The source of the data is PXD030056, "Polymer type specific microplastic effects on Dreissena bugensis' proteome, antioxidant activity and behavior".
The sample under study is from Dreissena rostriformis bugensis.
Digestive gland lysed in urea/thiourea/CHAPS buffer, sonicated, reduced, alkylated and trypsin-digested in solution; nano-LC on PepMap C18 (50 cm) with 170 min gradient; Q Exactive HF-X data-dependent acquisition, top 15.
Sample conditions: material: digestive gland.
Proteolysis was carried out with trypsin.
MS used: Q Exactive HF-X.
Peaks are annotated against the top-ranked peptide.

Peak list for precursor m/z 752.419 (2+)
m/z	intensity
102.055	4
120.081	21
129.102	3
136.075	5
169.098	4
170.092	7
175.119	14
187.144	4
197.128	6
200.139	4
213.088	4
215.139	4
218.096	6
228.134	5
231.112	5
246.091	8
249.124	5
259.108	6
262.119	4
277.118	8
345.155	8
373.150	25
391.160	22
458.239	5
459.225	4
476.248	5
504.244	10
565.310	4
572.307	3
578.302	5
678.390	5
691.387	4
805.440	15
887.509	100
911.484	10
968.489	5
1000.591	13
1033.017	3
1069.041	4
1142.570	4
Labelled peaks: 175.12 [y1] | 578.30 [y4] | 691.39 [y5] | 887.51 [y7] | 1000.59 [y8] | 277.12 [b2] | 391.16 [b3] | 504.24 [b4] | 259.11 [b2-H2O] | 373.15 [b3-H2O] | 102.06 [a1] | 249.12 [a2] | 476.25 [a4] | 197.13 [internal-PV] | 200.14 [internal-NL-CO] | 228.13 [internal-NL] | 262.12 [internal-FN] | 120.08 [immonium F]
Plausible peptides:
#1 EFNLLPVIFQQR - 0.99
Molecular formula: C71H110N18O18
Intensity explained: 69%
Backbone bonds with an ion: 7 of 11
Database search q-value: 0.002
Source protein: Protein-serine/threonine kinase (DPMN_194204, A0A9D4BE63)
Observed mass: 1502.823 Da
Residues the ladder does not order: E1-F2, P6-V7, F9-Q11